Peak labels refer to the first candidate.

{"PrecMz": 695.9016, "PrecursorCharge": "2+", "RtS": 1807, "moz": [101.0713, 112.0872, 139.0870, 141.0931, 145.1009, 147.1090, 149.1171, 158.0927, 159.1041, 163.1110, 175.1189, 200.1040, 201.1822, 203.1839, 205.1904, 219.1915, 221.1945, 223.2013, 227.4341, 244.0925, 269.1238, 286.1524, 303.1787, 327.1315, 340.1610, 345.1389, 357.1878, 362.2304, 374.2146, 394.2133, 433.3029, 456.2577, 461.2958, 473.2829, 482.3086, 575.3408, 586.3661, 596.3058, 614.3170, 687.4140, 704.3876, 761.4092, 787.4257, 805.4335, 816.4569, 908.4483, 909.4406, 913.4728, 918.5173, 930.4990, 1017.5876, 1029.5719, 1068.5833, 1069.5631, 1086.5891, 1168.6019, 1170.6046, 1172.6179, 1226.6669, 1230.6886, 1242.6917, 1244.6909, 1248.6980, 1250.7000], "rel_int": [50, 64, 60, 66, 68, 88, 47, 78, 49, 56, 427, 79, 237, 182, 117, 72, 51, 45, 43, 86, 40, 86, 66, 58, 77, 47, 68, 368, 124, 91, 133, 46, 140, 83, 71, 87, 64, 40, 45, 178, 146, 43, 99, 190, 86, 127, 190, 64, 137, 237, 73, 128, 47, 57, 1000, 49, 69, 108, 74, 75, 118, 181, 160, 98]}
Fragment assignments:
101.0713 Q immonium
112.0872 R-NH3 immonium
158.0927 y1-NH3
175.1189 y1
200.1040 int AQ
244.0925 int NE
286.1524 y2-NH3
303.1787 y2
327.1315 int NET-H2O
345.1389 int NET
357.1878 y3-NH3
362.2304 b1
374.2146 y3
433.3029 a2
456.2577 y4-NH3
473.2829 y4
575.3408 b3
586.3661 y5
687.4140 y6
704.3876 b4
787.4257 b5-H2O
805.4335 b5
816.4569 y7
913.4728 y8-NH3
918.5173 b6
930.4990 y8
1017.5876 b7
1029.5719 y9
Likeliest peptide: (itraq8)-GVNETLVAQR
Certainty: 99%
Modified residues: an iTRAQ 8-plex tag on the N-terminus
Chemical formula: C52[13C]7H103N18[15N]O19
Bond coverage: 9 of 9
Source protein: RAB11 binding and LisH domain, coiled-coil and HEAT repeat containing (RELCH, A0A8C2PH24)
Residues: 1039-1048
Taxon: Capra hircus
Order taken from the database: none

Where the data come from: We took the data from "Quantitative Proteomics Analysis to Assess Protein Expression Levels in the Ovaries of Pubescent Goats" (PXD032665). The sample is from Capra hircus. The sample: strain: Anhui white goat; material: ovary; itraq mix: prepubertal and pubertal ovaries. Proteolysis: trypsin. The measurements were made on Q Exactive HF.